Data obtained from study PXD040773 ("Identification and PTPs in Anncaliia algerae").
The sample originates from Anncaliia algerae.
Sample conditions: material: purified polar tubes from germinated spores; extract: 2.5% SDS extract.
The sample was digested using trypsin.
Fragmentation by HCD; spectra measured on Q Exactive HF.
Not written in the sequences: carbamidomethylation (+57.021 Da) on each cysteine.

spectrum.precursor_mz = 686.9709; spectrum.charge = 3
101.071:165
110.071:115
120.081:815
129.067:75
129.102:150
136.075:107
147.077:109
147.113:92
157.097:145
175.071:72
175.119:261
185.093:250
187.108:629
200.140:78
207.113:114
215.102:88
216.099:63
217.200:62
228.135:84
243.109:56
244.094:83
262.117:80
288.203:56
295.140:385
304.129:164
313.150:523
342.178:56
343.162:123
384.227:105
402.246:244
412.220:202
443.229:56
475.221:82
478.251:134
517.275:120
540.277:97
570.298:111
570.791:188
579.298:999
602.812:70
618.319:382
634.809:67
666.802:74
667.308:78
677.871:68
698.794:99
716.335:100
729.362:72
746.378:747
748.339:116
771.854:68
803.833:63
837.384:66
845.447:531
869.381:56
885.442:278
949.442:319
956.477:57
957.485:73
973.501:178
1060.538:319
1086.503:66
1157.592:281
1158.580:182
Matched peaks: 175.119 y1; 949.442 y8; 475.221 y8++; 1086.503 y9; 748.339 y12++; 175.071 b2; 869.381 b15++; 885.442 y8-CH4SO; 716.335 y12-CH4SO++; 304.129 b3-H2O; 803.833 b14-H2O++; 147.077 a2; 342.178 int(NQV); 101.071 immonium Q; 110.071 immonium H; 120.081 immonium F; 136.075 immonium Y
Candidate sequences:
#1 SSFNQVM(ox)YHPSSNELM(ox)R (90%)
Modified residues: oxidation on M7 and oxidation on M16; Chemical formula: C86H131N25O30S2; Calculated mass: 2057.8935 Da; Error: -1.3 ppm; Bond coverage: 6 of 16; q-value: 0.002; Protein: 40S ribosomal protein S8 (H312_01716, A0A059F1A0); Location: 76-92; Observed mass: 2057.891 Da